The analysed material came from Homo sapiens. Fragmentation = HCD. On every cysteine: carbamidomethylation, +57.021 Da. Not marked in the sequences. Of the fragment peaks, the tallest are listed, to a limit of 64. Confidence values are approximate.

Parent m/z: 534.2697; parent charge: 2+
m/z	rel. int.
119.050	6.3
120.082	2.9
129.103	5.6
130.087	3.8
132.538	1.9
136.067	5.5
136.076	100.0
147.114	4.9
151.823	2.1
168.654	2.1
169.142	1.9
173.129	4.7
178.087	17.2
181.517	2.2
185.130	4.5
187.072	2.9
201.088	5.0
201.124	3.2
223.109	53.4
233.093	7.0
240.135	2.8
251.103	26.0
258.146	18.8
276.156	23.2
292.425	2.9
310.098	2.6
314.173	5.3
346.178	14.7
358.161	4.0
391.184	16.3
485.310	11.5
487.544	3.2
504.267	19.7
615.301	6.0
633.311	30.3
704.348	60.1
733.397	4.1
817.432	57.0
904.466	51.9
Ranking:
1) YSLAELDEK | very strong, 99%
Modifications: none
Chemical formula: C47H74N10O18
Backbone bonds with an ion: 8 of 8
Organism: Homo sapiens
Measured neutral mass: 1066.525 Da
Order taken from the database: none
Labelled peaks: 129.103 = y1-H2O, 130.087 = y1-NH3, 136.076 = Y immonium, 147.114 = y1, 173.129 = int SL-CO, 185.130 = int LA, 201.088 = int AE, 201.124 = int SL, 223.109 = a2, 233.093 = b2-H2O, 251.103 = b2, 258.146 = y2-H2O, 276.156 = y2, 314.173 = int LAE, 346.178 = b3-H2O, 358.161 = int ELD, 391.184 = y3, 504.267 = y4, 615.301 = y5-H2O, 633.311 = y5, 704.348 = y6, 817.432 = y7, 904.466 = y8